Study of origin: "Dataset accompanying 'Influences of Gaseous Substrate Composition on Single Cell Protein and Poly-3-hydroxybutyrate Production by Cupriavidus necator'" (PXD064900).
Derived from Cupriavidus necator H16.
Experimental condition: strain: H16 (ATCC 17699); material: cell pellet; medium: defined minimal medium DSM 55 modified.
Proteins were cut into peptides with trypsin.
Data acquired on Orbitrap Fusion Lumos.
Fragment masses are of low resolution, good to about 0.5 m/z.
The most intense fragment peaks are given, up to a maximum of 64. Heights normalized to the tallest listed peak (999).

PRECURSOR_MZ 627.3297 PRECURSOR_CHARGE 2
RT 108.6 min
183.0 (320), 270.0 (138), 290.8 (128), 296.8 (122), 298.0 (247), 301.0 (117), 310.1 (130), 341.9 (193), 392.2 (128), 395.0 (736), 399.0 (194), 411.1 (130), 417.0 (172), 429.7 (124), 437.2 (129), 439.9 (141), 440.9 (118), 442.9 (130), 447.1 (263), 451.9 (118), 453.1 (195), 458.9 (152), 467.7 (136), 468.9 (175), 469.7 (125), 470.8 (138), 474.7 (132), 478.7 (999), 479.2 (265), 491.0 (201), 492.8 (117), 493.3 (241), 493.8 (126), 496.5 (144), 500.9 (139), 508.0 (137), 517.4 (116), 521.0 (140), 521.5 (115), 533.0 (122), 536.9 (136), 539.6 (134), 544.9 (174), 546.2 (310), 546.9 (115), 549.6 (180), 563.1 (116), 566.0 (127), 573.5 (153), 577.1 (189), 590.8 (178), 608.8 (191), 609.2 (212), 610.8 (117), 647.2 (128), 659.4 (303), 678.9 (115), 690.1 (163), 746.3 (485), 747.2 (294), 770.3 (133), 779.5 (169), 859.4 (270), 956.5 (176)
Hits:
- (-17.03)-QADPLSLVHYK, confident
Elemental formula: C58H88N14O17 | Monoisotopic mass: 1252.6452 Da | Matched intensity: 41% | Bonds covered: 8 of 10 | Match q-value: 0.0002 | From protein: Large ribosomal subunit protein uL4 (rplD, Q0K620) | Species: Cupriavidus necator | Precursor neutral mass: 1252.645 Da | Stretches of unproven order: Q1-A2, Y10-K11
Annotation: b2 183.0 | a3 270.0 | b3 298.0 | y2 310.1 | b4 395.0 | y3 447.1 | y8^2 478.7 | b5 508.0 | y4 546.2 | b6-H2O 577.1 | y5 659.4 | y6 746.3 | y6+i 747.2 | y7 859.4 | y8 956.5